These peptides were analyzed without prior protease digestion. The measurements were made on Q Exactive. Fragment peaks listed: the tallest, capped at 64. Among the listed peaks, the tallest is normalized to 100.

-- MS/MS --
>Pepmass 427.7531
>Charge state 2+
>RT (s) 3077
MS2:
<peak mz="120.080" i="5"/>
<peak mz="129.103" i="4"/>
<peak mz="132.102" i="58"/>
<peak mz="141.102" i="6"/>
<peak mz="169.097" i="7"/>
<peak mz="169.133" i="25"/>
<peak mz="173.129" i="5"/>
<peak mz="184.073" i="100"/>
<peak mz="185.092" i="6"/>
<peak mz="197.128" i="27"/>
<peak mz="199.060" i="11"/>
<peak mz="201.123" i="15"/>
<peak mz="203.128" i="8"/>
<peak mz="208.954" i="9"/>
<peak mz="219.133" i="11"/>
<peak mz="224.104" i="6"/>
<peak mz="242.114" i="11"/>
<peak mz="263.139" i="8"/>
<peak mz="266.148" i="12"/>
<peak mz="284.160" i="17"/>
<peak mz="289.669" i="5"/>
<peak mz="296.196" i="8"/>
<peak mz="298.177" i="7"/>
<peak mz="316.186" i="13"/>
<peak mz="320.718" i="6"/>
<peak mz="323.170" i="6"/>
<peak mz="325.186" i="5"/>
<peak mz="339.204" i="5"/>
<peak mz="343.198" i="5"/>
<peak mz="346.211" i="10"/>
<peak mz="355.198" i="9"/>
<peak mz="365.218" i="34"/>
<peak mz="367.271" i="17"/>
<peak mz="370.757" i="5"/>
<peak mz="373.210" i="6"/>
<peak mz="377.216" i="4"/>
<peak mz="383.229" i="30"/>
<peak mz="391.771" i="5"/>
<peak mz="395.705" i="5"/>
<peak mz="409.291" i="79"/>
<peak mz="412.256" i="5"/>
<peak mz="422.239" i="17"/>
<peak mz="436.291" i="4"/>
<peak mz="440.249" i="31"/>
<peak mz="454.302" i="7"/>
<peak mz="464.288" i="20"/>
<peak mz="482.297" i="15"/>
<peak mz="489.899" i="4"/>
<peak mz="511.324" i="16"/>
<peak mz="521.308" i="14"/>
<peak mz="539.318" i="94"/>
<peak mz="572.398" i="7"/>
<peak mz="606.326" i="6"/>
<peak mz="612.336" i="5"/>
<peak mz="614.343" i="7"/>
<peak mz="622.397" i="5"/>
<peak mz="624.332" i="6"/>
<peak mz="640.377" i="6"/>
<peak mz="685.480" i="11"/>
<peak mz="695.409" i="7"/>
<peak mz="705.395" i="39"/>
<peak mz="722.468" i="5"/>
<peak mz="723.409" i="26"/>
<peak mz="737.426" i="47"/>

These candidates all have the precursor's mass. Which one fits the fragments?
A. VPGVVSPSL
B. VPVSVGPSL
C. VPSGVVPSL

VPVSVGPSL, candidate B.

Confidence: high
Peak identities:
m/z 539.32: b6
m/z 132.10: y1
m/z 737.43: y8-18
m/z 705.40: b8-18
m/z 365.22: b4-18
m/z 440.25: int. PVSVG
m/z 383.23: b4
m/z 197.13: b2
m/z 723.41: b8
m/z 169.13: a2
m/z 464.29: b5-18
m/z 284.16: int. PVS
m/z 511.32: a6
m/z 201.12: y2-18
m/z 482.30: b5
m/z 521.31: b6-18
m/z 316.19: y3
m/z 266.15: int. PVS-18
m/z 219.13: y2
m/z 242.11: int. GPS
m/z 355.20: y4-18
m/z 296.20: b3
m/z 298.18: y3-18
m/z 454.30: a5
m/z 695.41: a8
m/z 373.21: y4
m/z 224.10: int. GPS-18
m/z 185.09: int. PS
m/z 343.20: int. VSVG